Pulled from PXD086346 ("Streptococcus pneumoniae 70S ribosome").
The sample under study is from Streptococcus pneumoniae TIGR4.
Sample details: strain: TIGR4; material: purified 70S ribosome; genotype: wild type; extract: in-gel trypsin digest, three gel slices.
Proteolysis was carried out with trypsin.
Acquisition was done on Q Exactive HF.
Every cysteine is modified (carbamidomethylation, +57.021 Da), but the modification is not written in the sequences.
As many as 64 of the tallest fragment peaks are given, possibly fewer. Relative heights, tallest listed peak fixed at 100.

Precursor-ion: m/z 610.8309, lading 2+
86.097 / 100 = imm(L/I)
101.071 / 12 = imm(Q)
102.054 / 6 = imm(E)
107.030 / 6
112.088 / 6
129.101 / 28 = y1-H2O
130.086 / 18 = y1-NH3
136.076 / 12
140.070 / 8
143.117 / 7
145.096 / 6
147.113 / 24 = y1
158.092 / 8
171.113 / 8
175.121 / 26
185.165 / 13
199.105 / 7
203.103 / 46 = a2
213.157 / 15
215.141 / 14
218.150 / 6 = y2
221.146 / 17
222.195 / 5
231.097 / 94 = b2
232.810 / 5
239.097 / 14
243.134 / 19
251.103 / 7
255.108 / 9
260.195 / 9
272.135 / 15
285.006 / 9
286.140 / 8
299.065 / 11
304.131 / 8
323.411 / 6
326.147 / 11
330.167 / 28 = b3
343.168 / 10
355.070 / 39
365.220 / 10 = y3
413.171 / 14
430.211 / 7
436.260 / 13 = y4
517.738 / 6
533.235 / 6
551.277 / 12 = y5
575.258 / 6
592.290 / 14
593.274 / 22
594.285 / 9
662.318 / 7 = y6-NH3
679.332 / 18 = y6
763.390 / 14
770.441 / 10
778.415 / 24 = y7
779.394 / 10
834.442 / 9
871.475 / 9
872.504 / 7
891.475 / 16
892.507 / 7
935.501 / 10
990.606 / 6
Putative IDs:
* TEVLVQDAFAK	0.99
Modified residues: none
Elemental formula: C55H89N13O18
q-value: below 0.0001
Protein: ABC transporter, ATP-binding/permease protein (SP_1357, A0A0H2UQN6)
Protein positions: 527-537
Organism: Streptococcus pneumoniae